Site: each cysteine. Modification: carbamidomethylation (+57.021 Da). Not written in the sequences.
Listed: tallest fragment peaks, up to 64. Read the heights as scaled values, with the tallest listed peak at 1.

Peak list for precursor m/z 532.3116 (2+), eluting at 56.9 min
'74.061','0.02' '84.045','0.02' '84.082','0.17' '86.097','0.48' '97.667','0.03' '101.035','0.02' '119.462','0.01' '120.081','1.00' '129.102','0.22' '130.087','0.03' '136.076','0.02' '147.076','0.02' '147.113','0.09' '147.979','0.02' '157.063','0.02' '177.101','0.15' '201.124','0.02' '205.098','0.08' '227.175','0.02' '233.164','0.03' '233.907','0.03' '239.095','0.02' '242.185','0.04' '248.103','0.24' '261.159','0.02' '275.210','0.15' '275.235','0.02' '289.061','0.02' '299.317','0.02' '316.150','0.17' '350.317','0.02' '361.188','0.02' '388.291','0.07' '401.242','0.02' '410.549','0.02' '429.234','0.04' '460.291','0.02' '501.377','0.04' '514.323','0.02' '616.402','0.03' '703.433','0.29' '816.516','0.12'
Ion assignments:
120.081: immonium F
86.097: immonium L/I
703.433: y6
248.103: b2
129.102: y1-H2O
84.082: immonium K-NH3
316.150: int(LSD)
275.210: y2
816.516: y7
147.113: y1
388.291: y3
242.185: int(LK)
429.234: int(LSDL)
501.377: y4
233.164: int(FL-CO)
616.402: y5
130.087: y1-NH3
101.035: b1
361.188: b3
261.159: int(FL)
201.124: int(LS)
227.175: int(LL)
Peptide candidates: {"(carb)-GFLSDLLKK": "very high"}
Formula: C49H82N12O14
Error: +1.2 ppm
Source protein: Calretinin (CALB2, P22676)
Location: 134-142
Organism: Homo sapiens
Order not fixed by the main ion series: none

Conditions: The sample was prepared from Homo sapiens. Experimental condition: material: lung tissue; clinical group: lung squamous cell carcinoma tumor; method: label-free LC-MS/MS, Q Exactive, basic reversed-phase fractionation; fraction: bRPLC fraction 01. The enzyme used for digestion was trypsin. Fragmentation method: HCD.